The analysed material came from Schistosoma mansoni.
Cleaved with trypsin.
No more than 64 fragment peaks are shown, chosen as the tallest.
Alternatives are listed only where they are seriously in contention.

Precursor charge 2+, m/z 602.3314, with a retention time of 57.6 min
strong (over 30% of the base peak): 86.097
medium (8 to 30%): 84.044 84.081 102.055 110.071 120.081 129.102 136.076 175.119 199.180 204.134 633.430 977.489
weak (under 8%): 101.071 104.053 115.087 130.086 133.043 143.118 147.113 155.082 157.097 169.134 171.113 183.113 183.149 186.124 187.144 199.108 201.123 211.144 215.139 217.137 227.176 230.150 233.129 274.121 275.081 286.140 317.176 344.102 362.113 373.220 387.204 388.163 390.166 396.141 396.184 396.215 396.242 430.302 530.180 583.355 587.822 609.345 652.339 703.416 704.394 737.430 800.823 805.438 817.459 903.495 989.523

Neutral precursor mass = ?
Applying (m/z − 1.00728) × 2 yields 1202.648 Da.

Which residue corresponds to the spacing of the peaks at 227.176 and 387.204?
The separation is 160.028, consistent with cysteine (C) with carbamidomethylation at residue mass 160.031.

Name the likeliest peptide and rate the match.
1) LLC(cam)NSWILGK	secure

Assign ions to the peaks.
- L/I immonium, 86.097
- y1-H2O, 129.102
- a2, 199.180
- K-NH3 immonium, 84.081
- y8, 977.489
- y2, 204.134
- C(cam) immonium, 133.043
- C(cam)NS internal, 362.113
- b2, 227.176
- y1, 147.113
- y2-H2O, 186.124
- b3, 387.204
- y7, 817.459
- C(cam)NS-H2O internal, 344.102
- y4, 430.302
- LC(cam)N internal, 388.163
- y6, 703.416
- y1-NH3, 130.086